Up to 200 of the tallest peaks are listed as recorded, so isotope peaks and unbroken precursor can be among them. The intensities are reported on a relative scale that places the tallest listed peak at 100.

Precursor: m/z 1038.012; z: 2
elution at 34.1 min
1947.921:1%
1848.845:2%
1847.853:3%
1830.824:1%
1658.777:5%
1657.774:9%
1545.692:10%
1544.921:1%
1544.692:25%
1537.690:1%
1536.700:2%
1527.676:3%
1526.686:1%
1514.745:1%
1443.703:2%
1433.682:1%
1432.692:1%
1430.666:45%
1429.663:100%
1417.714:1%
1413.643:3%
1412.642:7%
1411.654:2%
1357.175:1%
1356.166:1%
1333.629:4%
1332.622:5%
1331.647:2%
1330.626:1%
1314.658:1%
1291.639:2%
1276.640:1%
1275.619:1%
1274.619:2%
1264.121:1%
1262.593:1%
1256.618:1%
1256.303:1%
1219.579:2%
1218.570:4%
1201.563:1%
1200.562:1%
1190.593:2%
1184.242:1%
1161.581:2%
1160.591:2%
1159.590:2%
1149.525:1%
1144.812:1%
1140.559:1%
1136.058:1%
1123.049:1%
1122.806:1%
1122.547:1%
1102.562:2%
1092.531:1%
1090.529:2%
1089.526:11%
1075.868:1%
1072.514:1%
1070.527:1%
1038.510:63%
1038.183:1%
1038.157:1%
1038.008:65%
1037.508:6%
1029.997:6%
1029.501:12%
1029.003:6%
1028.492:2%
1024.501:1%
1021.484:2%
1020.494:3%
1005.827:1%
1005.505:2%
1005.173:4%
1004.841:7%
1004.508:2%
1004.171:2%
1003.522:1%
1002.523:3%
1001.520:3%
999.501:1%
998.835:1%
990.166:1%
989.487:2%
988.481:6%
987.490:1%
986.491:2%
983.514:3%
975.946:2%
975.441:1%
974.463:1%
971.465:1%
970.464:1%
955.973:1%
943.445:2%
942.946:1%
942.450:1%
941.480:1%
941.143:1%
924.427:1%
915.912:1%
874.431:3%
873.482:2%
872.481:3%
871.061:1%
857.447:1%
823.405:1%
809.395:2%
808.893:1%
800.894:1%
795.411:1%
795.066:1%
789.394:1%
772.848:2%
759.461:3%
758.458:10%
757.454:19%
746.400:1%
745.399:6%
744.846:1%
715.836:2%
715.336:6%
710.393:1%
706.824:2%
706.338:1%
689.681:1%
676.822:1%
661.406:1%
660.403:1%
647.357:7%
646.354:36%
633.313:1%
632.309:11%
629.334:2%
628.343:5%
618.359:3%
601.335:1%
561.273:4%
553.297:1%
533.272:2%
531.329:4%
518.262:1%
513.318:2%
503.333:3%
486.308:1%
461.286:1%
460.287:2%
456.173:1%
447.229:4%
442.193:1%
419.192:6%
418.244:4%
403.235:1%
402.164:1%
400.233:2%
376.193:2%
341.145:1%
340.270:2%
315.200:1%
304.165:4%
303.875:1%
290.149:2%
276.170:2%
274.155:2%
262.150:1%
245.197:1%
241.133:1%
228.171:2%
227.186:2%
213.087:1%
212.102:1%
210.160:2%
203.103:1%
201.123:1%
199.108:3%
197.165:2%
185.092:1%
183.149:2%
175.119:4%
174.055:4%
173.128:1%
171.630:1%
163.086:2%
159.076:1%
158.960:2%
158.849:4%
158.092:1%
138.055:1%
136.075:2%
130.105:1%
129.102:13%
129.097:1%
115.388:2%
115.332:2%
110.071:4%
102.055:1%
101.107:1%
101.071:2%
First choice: KVW(kyn)LDPNETNEIANANSR (90%)
PTMs: oxidation to kynurenine on W3; Molecular formula: C87H139N27O32; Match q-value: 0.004; From protein: Large ribosomal subunit protein eL19 (RPL19, P84098); Location: 21-38; Species: Homo sapiens
Peak annotations: y1 175.12; y2 262.15; y3 376.19; y4 447.23; y5 561.27; y6 632.31; y7 745.40; y8 874.43; y9 988.48; y10 1089.53; y11 1218.57; y12 1332.62; y13 1429.66; y13²⁺ 715.34; y14 1544.69; y14²⁺ 772.85; y15 1657.77; y16 1847.85; y16²⁺ 924.43; b2 228.17; b3 418.24; b4 531.33; b5 646.35; b7 857.45; b8 986.49; b11 1330.63; b12 1443.70; b13 1514.75; y1-NH3 158.09; y9-H2O 970.46; y11-H2O 1200.56; y13-H2O 1411.65; y13-NH3 1412.64; y13-NH3²⁺ 706.82; y14-H2O 1526.69; y14-NH3 1527.68; y16-NH3 1830.82; y16-NH3²⁺ 915.91; b2-H2O 210.16; b3-H2O 400.23; b4-H2O 513.32; b5-H2O 628.34; b5-NH3 629.33; a1 101.11; a4 503.33; a5 618.36; precursor-H2O²⁺ 1029.00; precursor-NH3²⁺ 1029.50; precursor²⁺ 1038.01; internal DP-CO 185.09; internal PN 212.10; internal DP 213.09; internal W(kyn)L-CO 276.17; internal VW(kyn) 290.15; internal W(kyn)L 304.17; internal PNE 341.15; internal VW(kyn)L 403.24; internal W(kyn)LD 419.19; internal PNET 442.19; internal DPNE 456.17; internal VW(kyn)LD 518.26; immonium E 102.06; y6+i 633.31; b5+i 647.36; y13²⁺+i 715.84; y7+i 746.40; y9-H2O+i 971.47; b8+i 987.49; y9+i 989.49; precursor-NH3²⁺+i 1030.00; precursor²⁺+i 1038.51; y10+i 1090.53; y11-H2O+i 1201.56; y11+i 1219.58; y12+i 1333.63; y13-NH3+i 1413.64; y13+i 1430.67; y14+i 1545.69; y15+i 1658.78; y16+i 1848.85

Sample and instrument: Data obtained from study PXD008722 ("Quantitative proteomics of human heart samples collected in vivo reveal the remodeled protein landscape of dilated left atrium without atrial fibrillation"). The sample material stems from Homo sapiens. Enzyme used for proteolysis: trypsin. MS instrument: Q Exactive | fragmentation: HCD.